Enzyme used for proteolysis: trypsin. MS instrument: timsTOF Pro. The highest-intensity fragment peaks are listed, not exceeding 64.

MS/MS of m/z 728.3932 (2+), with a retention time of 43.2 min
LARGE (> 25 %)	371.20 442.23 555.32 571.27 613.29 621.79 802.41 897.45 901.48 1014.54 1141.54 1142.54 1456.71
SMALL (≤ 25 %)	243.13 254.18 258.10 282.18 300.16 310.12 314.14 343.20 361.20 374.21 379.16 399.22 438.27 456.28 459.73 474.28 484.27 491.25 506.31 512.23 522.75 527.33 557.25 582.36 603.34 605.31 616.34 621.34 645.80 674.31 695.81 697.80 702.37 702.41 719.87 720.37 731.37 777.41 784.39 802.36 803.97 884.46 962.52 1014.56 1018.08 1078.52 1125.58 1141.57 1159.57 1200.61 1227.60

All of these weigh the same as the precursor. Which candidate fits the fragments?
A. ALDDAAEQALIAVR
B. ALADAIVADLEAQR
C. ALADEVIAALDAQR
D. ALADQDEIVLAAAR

B
b and y ion matches: 2 for A, 10 for B, 3 for C and 2 for D.

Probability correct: 99%
Annotation: LAD internal (300.16) | a4+ (343.20) | b4+ (371.20) | y3+ (374.21) | DAIV internal (399.22) | b5+ (442.23) | b6+ (555.32) | y5+ (616.34) | precursor-NH3++ (719.87) | y6+ (731.37) | y7-H2O+ (784.39) | y7+ (802.41) | y8-NH3+ (884.46) | y8+ (901.48) | y9+ (1014.56) | y11+ (1200.61)
Apparently also in the isolation window: LTTPM(ox)FEDLFAR (2+, m/z 728.86): y4+ (506.31) | y5+ (621.34) | y7+ (897.45) | y9+ (1141.54)